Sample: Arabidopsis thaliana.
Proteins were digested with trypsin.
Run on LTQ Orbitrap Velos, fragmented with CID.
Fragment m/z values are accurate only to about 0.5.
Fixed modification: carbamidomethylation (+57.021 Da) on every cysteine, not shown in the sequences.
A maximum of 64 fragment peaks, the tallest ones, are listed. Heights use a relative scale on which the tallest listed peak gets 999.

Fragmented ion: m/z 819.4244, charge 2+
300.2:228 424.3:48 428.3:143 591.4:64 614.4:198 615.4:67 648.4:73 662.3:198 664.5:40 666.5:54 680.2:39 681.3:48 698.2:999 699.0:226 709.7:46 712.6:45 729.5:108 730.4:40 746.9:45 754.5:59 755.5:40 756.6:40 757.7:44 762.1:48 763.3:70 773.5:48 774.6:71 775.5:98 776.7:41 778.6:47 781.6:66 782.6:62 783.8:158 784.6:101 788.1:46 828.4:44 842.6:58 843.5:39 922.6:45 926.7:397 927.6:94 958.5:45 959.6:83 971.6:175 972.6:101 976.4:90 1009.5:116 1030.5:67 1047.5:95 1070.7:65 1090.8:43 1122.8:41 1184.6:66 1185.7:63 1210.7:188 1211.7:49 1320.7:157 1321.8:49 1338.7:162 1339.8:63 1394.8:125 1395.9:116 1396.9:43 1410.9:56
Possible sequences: {"QVQCISFIAYKPPS": 0.99}
Mods: only the fixed ones; Formula: C75H116N18O21S; Share of listed intensity explained: 49%; Backbone bonds with an ion: 8 of 13; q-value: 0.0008; Neutral mass: 1636.834 Da
Peaks accounted for:
300.2 228 y3
424.3 48 ?
428.3 143 y4
591.4 64 y5
614.4 198 ?
615.4 67 ?
648.4 73 ?
662.3 198 y6
664.5 40 ?
666.5 54 ?
680.2 39 ?
681.3 48 ?
698.2 999 b6-H2O
699.0 226 b6-H2O 13C
709.7 46 ?
712.6 45 ?
729.5 108 ?
730.4 40 ?
746.9 45 ?
754.5 59 ?
755.5 40 ?
756.6 40 ?
757.7 44 ?
762.1 48 ?
763.3 70 ?
773.5 48 ?
774.6 71 ?
775.5 98 y7
776.7 41 y7 13C
778.6 47 ?
781.6 66 ?
782.6 62 ?
783.8 158 ?
784.6 101 ?
788.1 46 ?
828.4 44 ?
842.6 58 ?
843.5 39 ?
922.6 45 y8
926.7 397 ?
927.6 94 ?
958.5 45 b8-H2O
959.6 83 b8-NH3
971.6 175 ?
972.6 101 ?
976.4 90 b8
1009.5 116 y9
1030.5 67 b9-NH3
1047.5 95 b9
1070.7 65 ?
1090.8 43 ?
1122.8 41 y10
1184.6 66 ?
1185.7 63 ?
1210.7 188 b10
1211.7 49 b10 13C
1320.7 157 b11-H2O
1321.8 49 ?
1338.7 162 b11
1339.8 63 b11 13C
1394.8 125 ?
1395.9 116 ?
1396.9 43 ?
1410.9 56 ?